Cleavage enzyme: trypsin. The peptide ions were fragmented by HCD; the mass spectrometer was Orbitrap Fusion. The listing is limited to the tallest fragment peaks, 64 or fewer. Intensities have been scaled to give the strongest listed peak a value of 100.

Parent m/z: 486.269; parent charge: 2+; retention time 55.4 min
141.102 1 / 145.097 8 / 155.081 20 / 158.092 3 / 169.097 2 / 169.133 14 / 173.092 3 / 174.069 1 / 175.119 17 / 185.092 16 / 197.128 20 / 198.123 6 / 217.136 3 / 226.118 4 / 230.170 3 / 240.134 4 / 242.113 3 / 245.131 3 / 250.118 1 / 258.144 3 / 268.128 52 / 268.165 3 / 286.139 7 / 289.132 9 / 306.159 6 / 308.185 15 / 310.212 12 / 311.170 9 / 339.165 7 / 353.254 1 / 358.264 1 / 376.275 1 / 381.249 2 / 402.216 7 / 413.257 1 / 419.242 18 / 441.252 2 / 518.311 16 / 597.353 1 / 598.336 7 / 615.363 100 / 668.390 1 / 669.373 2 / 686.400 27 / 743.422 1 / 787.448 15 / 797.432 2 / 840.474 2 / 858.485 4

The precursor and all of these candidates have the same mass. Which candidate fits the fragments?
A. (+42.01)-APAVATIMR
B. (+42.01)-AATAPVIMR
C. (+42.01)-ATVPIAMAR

B, which is (+42.01)-AATAPVIMR.

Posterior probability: 0.99
Interpreted peaks:
  141.10 int. AP-CO
  145.10 int. AT-CO
  155.08 int. AT-H2O
  158.09 y1-NH3
  169.10 int. AP
  169.13 int. PV-CO
  173.09 int. AT
  175.12 y1
  185.09 b2
  197.13 int. PV
  217.14 int. IM-CO
  245.13 int. IM
  258.14 a3
  268.13 b3-H2O
  268.17 int. APV
  286.14 b3
  289.13 y2-NH3
  306.16 y2
  308.19 y5++
  310.21 int. PVI
  339.17 b4-H2O
  381.25 int. APVI
  402.22 y3-NH3
  419.24 y3
  441.25 int. PVIM
  518.31 y4
  598.34 y5-NH3
  615.36 y5
  669.37 y6-NH3
  686.40 y6
  787.45 y7
  840.47 y8-H2O
  858.49 y8